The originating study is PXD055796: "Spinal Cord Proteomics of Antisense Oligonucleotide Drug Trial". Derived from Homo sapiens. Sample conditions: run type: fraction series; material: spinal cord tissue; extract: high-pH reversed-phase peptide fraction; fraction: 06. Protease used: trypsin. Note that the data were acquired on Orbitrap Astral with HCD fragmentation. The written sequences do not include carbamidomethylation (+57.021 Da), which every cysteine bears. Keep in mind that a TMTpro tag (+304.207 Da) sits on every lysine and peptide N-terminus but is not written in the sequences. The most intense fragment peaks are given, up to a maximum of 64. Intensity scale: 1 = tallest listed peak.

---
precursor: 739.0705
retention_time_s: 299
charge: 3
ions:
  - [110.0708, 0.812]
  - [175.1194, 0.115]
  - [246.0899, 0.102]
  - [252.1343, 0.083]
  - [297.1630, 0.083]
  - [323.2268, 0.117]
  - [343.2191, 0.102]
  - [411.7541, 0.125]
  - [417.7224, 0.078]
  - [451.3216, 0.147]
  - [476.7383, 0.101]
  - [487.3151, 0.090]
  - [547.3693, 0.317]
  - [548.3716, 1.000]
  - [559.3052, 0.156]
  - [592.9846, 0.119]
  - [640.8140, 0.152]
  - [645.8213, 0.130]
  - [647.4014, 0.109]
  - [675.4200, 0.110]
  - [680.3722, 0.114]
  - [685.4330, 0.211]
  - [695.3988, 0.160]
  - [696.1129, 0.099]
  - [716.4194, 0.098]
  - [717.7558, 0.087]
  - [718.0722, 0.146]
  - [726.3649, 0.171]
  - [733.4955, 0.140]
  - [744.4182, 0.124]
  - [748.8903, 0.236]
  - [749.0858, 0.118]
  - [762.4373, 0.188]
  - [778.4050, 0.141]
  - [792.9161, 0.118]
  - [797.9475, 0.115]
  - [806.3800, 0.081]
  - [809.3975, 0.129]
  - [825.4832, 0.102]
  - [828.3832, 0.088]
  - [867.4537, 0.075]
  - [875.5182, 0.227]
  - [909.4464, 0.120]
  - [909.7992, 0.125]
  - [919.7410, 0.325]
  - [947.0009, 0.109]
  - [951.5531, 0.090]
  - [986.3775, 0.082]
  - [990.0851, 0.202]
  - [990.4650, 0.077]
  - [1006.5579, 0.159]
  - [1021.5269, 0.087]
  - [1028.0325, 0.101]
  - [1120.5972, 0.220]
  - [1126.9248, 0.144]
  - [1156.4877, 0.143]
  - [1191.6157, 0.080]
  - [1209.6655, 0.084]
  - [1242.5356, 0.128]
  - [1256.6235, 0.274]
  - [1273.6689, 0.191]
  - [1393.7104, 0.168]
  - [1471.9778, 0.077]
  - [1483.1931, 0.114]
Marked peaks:
mz,ion
451.32,y1 +K
548.37,y2 +P
685.43,y3 +H
343.22,y3^2
411.75,y4^2 +H
1209.67,y7 +NCL
762.44,b4
875.52,b5 +I
1006.56,b6 +M
1120.60,b7 +N
1393.71,b9 +CL
744.42,b4-H2O
647.40,a3
110.07,immonium H
Rank 1: QEISIMNCLHHPK
Assignment confidence: 99%
Mods: only the fixed ones; Elemental formula: C84[13C]14H161N23[15N]4O26S2; Calculated monoisotopic mass: 2214.1899 Da; Precursor error: -0.1 ppm; Precursor neutral mass: 2214.190 Da; Order not shown by the fragments: Q1-S4, C8-L9